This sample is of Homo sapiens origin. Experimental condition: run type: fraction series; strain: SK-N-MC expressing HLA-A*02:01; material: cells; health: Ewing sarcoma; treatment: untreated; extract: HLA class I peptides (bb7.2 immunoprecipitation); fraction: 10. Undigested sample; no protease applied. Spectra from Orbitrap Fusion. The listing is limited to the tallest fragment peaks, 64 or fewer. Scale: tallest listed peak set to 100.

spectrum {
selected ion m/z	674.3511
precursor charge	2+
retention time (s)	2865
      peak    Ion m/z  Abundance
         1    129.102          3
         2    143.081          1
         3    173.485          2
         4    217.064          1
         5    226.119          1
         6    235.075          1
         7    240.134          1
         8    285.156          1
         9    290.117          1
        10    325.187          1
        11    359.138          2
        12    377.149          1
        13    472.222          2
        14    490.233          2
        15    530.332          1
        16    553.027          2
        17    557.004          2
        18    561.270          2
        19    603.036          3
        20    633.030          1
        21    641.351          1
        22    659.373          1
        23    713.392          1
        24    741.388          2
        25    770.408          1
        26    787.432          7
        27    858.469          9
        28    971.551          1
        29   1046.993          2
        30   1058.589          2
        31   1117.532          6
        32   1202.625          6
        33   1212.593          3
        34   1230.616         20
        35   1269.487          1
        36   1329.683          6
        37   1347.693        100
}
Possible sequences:
#1 AAM[+15.9949]SLAGAEKNGLV [confident, 99%]
Chemical formula: C56H98N16O20S; Theoretical neutral mass: 1346.6864 Da; Mass error: +0.9 ppm; Intensity explained: 83%; Protein: Amino acid transporter heavy chain SLC3A2 (SLC3A2, P08195); Protein positions: 131-144; Species: Homo sapiens; Measured neutral mass: 1346.688 Da; Residues the ladder does not order: G7-A8, K10-G12
Ions assigned: 1347.69 -> precursor, 1230.62 -> b13, 858.47 -> y9, 787.43 -> y8, 1117.53 -> b12, 1202.63 -> a13, 1058.59 -> y11, 359.14 -> b4-H2O, 561.27 -> b6, 472.22 -> b5-H2O, 490.23 -> b5, 290.12 -> b3, 971.55 -> y10, 770.41 -> y8-NH3, 377.15 -> b4, 659.37 -> y6, 226.12 -> b3-CH4SO, 285.16 -> int NGL, 143.08 -> b2, 530.33 -> y5